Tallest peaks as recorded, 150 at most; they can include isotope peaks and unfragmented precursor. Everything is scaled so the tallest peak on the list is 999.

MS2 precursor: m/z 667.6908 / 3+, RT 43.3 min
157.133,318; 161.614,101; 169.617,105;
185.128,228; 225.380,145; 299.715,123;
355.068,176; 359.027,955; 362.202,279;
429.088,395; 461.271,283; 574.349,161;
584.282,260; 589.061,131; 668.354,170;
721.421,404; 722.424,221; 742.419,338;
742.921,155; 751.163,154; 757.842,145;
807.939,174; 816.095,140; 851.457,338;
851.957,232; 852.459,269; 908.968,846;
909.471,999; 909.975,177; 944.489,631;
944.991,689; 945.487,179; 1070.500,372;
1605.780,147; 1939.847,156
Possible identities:
* IADSMGRAPGNPLFIVSQK (high, 99%)
Monoisotopic mass: 2000.0513 Da | Intensity explained: 71% | Bonds covered: 11 of 18 | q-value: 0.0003 | Source protein: Fatty acid synthase (MSMEI_4637, I7GCU8) | Residues whose order the peaks leave open: G6-N11, S17-K19
Marked peaks: 157.13: a2; 185.13: b2; 362.20: y3; 461.27: y4; 574.35: y5; 584.28: b12++; 721.42: y6; 722.42: y6 13C; 742.42: y14++; 742.92: y14++ 13C; 807.94: y15++; 851.46: y16++; 851.96: y16++ 13C; 852.46: y16++ 13C2; 908.97: y17++; 909.47: y17++ 13C; 909.98: y17++ 13C2; 944.49: y18++; 944.99: y18++ 13C; 945.49: y18++ 13C2; 1070.50: b11

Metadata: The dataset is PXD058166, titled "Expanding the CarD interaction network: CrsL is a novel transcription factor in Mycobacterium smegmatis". The sample material stems from Mycolicibacterium smegmatis. Conditions of this sample: material: cells; genotype: ApeB-FLAG; treatment: anhydrotetracycline induction; dose: 10 ng/mL anhydrotetracycline; time: exponential phase (6 h); medium: Middlebrook 7H9 with 0.2% glycerol and 0.05% Tween 80; extract: anti-FLAG immunoprecipitation eluate. enzyme=trypsin. Precursors were fragmented using HCD; instrument: Orbitrap Fusion Lumos.